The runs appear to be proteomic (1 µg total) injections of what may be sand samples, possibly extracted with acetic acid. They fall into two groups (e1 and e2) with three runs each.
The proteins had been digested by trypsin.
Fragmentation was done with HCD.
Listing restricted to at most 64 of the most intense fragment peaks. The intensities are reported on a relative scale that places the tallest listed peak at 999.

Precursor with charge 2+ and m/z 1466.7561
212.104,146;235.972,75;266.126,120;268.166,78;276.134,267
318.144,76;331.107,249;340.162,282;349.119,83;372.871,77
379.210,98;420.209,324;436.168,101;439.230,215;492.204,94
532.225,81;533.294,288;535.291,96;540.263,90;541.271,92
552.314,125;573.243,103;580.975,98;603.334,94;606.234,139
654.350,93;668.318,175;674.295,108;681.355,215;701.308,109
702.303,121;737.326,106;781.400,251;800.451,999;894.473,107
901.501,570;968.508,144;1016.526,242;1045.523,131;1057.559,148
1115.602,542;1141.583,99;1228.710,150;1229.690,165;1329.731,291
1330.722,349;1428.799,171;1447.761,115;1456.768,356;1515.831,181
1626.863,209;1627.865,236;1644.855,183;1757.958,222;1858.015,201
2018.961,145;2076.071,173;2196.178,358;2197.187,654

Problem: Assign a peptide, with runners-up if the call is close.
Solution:
  FQC[Carbamidomethyl]STLPNQVLESVTIVDTPGILSGEK	99%

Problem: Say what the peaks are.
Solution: 212.104: internal PN; 268.166: internal PGI; 276.134: b2; 331.107: internal C[Carbamidomethyl]ST-H2O; 340.162: internal PNQ; 349.119: internal C[Carbamidomethyl]ST; 420.209: y4; 436.168: b3; 439.230: internal PNQV; 533.294: y5; 552.314: internal PNQVL; 606.234: b5-H2O; 681.355: internal PNQVLE; 737.326: b6; 800.451: y8; 901.501: y9; 1016.526: y10; 1115.602: y11; 1329.731: y13; 1428.799: y14; 1515.831: y15; 1626.863: y16-H2O; 1627.865: y16-H2O isotope; 1757.958: y17; 2196.178: y21; 2197.187: y21 isotope

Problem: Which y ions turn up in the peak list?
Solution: y4, y5, y8, y9, y10, y11, y13, y14, y15, y17 and y21.